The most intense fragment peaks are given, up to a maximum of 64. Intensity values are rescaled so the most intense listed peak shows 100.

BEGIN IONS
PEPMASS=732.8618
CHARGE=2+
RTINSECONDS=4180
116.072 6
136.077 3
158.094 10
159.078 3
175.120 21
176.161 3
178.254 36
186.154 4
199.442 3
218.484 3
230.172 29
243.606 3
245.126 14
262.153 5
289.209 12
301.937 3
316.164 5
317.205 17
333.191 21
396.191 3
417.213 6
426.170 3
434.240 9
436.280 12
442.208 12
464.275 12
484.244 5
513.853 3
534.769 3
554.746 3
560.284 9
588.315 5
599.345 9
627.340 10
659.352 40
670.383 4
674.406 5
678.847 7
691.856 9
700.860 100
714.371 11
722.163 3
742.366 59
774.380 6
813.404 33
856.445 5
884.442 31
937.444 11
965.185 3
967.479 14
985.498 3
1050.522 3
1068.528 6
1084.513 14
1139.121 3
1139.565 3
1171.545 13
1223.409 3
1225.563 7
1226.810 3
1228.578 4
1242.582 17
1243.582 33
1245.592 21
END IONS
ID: [TMT6plex]-SFYDAAM[Oxidation]TASR
Assignment confidence: 99%
Modifications: a TMT 6/10/11-plex tag on the N-terminus and oxidation on M7
Calculated monoisotopic mass: 1463.6918 Da
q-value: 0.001
Source protein: cysteine desulfurase (Dhaf_3910, B8FSD7)
Species: Desulfitobacterium hafniense
Precursor neutral mass: 1463.709 Da
Residues whose order the peaks leave open: none
Peak identities:
- 175.120: y1
- 262.153: y2
- 333.191: y3
- 434.240: y4
- 317.205: b1
- 464.275: b2
- 627.340: b3
- 742.366: b4
- 813.404: b5
- 884.442: b6
- 158.094: y1-NH3
- 245.126: y2-NH3
- 316.164: y3-NH3
- 417.213: y4-NH3
- 588.315: y6-CH4SO
- 659.352: y7-CH4SO
- 774.380: y8-CH4SO
- 937.444: y9-CH4SO
- 1084.513: y10-CH4SO
- 967.479: b7-CH4SO
- 1068.528: b8-CH4SO
- 1139.565: b9-CH4SO
- 289.209: a1
- 436.280: a2
- 599.345: a3
- 714.371: a4
- 856.445: a6
- 700.860: parent-CH4SO^2
- 426.170: int(FYD)
- 136.077: Imm-Y
- 230.172: tag ion

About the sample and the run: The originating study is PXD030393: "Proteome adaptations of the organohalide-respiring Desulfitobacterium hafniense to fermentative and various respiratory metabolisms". The sample under study is from Desulfitobacterium hafniense DCB-2. Recorded for this sample: strain: DCB-2; material: cells; extract: OFF-Gel peptide fraction; fraction: 08. Peptides were produced with trypsin as the protease. Acquisition details: instrument Orbitrap Fusion Lumos, fragmentation HCD.